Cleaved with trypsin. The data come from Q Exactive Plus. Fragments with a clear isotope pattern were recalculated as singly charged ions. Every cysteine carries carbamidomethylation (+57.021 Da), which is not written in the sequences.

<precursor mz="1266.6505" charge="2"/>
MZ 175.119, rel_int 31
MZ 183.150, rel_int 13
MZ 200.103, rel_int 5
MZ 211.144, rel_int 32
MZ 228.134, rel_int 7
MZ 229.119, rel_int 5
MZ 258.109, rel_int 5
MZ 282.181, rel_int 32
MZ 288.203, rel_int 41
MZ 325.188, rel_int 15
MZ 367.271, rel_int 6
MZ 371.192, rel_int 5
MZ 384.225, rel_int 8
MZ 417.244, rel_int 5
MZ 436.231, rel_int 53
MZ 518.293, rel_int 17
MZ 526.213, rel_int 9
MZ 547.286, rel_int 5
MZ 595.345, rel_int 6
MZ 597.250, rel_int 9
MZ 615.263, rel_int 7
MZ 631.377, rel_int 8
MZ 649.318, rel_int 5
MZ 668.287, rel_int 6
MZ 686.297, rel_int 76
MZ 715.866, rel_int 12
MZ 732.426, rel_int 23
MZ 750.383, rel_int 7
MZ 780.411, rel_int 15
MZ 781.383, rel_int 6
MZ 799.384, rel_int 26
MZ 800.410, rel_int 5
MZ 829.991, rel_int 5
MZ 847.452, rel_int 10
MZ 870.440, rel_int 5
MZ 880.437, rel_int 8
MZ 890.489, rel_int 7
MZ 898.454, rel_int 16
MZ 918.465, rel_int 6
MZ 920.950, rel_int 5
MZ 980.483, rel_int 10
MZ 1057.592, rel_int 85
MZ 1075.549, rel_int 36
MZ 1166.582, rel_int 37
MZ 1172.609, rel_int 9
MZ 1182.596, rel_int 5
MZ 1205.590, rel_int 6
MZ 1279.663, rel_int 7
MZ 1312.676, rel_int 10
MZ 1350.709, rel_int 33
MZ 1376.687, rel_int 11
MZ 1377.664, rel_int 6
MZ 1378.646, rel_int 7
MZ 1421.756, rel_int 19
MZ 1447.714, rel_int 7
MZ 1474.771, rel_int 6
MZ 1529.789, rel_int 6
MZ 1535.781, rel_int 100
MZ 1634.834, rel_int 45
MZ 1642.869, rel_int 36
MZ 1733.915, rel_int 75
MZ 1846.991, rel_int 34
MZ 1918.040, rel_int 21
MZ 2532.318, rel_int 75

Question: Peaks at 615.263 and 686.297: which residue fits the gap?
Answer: The residue matching the gap of 71.034 is alanine (A), residue mass 71.037.

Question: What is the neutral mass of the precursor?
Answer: In daltons, 2531.286, from (m/z − 1.00728) × 2.

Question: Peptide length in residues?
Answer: Residue count: 25.

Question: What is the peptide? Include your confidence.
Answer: EADDLAAIVVNAALSVAEKTDGGFR (very high)

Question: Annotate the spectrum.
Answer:
1535.781,y(15)
686.297,b(7)
1733.915,y(17)
436.231,y(4)
1634.834,y(16)
1166.582,y(11)
1846.991,y(18)
1350.709,y(13)
175.119,y(1)
799.384,b(8)
1918.040,y(19)
1421.756,y(14)
898.454,b(9)
780.411,y(7)
980.483,y(9)
597.250,b(6)-H2O
526.213,b(5)-H2O
880.437,b(9)-H2O
384.225,int. VVNA
615.263,b(6)
1279.663,y(12)
668.287,b(7)-H2O
781.383,b(8)-H2O
1182.596,b(12)
229.119,int. DL
371.192,int. DLAA